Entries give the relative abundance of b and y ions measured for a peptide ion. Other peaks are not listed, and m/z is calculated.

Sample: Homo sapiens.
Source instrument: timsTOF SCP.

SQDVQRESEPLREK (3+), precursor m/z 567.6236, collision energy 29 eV
321.700 | 35 y5(2+)
331.125 | 18 b3
386.222 | 32 y6(2+)
422.201 | 31 b7(2+)
430.193 | 17 b4
432.257 | 16 y3
465.717 | 25 b8(2+)
494.259 | 19 y8(2+)
545.341 | 31 y4
558.252 | 27 b5
572.309 | 23 y9(2+)
636.339 | 16 y10(2+)
642.393 | 28 y5
685.873 | 25 y11(2+)
743.386 | 100 y12(2+)
771.436 | 15 y6
807.416 | 20 y13(2+)

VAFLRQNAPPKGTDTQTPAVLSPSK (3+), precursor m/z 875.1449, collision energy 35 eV
331.198 | 100 y3
418.230 | 94 y4
531.314 | 56 y5
611.856 | 66 b11(2+)
862.958 | 71 b16(2+)
900.505 | 60 b8
1147.119 | 49 b22(2+)

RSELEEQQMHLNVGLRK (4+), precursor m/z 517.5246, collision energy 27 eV
373.183 | 99 b3
416.298 | 50 y3
468.791 | 84 y8(2+)
473.319 | 71 y4
486.267 | 88 b4
598.340 | 100 y10(2+)
615.310 | 66 b5
662.369 | 59 y11(2+)
686.431 | 59 y6
691.330 | 49 b11(2+)
744.352 | 80 b6
748.352 | 23 b12(2+)
791.412 | 74 y13(2+)
799.515 | 26 y7

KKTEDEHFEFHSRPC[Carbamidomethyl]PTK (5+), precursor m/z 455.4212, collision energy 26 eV
345.213 | 42 y3
358.245 | 55 b3
423.219 | 100 y7(2+)
434.712 | 46 b7(2+)
491.748 | 76 y8(2+)
505.244 | 49 y4
565.282 | 54 y9(2+)
602.297 | 35 y5
602.314 | 80 b5
629.803 | 20 y10(2+)
703.338 | 44 y11(2+)
836.388 | 65 y13(2+)
982.489 | 5 y8

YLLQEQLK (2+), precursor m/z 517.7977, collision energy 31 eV
277.155 | 100 b2
388.255 | 68 y3
517.298 | 87 y4
645.357 | 70 y5
758.441 | 95 y6
871.525 | 63 y7